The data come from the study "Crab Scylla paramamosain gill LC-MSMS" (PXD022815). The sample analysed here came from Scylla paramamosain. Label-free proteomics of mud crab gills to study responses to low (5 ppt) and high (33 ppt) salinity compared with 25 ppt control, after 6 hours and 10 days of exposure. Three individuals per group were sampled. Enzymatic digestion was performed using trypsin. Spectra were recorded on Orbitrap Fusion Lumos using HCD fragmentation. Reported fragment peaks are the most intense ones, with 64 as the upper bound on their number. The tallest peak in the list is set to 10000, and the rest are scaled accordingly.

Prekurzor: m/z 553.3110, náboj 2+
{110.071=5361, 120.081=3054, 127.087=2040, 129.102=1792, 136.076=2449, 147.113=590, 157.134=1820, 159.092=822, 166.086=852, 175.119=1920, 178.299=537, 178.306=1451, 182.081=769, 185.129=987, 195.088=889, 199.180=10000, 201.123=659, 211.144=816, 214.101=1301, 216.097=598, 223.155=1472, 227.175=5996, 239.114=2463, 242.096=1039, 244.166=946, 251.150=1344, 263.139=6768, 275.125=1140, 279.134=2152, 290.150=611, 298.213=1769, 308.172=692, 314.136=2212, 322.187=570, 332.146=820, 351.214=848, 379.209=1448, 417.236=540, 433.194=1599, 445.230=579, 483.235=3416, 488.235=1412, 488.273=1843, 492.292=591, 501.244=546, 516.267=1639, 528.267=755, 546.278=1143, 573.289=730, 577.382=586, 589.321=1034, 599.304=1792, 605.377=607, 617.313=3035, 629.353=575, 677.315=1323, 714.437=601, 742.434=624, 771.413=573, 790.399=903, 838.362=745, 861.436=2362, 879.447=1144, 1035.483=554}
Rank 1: LLALGHHTPF, 99%
Modifications: none; Molecular formula: C53H80N14O12; Share of listed intensity explained: 57%; Backbone bonds with an ion: 6 of 9; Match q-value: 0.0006; Species: Scylla paramamosain; Peptide ends: one end was not made by the enzyme
Marked peaks:
{110.071=5361 "immonium H", 120.081=3054 "immonium F", 127.087=2040 "unassigned", 129.102=1792 "unassigned", 136.076=2449 "unassigned", 147.113=590 "unassigned", 157.134=1820 "internal LA-CO", 159.092=822 "unassigned", 166.086=852 "y1", 175.119=1920 "unassigned", 178.299=537 "unassigned", 178.306=1451 "unassigned", 182.081=769 "unassigned", 185.129=987 "internal LA", 195.088=889 "internal GH", 199.180=10000 "a2", 201.123=659 "unassigned", 211.144=816 "unassigned", 214.101=1301 "unassigned", 216.097=598 "unassigned", 223.155=1472 "unassigned", 227.175=5996 "b2", 239.114=2463 "internal HT", 242.096=1039 "unassigned", 244.166=946 "unassigned", 251.150=1344 "unassigned", 263.139=6768 "y2", 275.125=1140 "internal HH", 279.134=2152 "unassigned", 290.150=611 "unassigned", 298.213=1769 "b3", 308.172=692 "internal LGH", 314.136=2212 "unassigned", 322.187=570 "unassigned", 332.146=820 "internal GHH", 351.214=848 "unassigned", 379.209=1448 "internal ALGH", 417.236=540 "unassigned", 433.194=1599 "internal GHHT", 445.230=579 "internal LGHH", 483.235=3416 "y4-H2O", 488.235=1412 "unassigned", 488.273=1843 "unassigned", 492.292=591 "unassigned", 501.244=546 "y4", 516.267=1639 "unassigned", 528.267=755 "unassigned", 546.278=1143 "unassigned", 573.289=730 "unassigned", 577.382=586 "a6", 589.321=1034 "unassigned", 599.304=1792 "unassigned", 605.377=607 "b6", 617.313=3035 "unassigned", 629.353=575 "unassigned", 677.315=1323 "y6-H2O", 714.437=601 "a7", 742.434=624 "b7", 771.413=573 "unassigned", 790.399=903 "y7-H2O", 838.362=745 "unassigned", 861.436=2362 "y8-H2O", 879.447=1144 "y8", 1035.483=554 "unassigned"}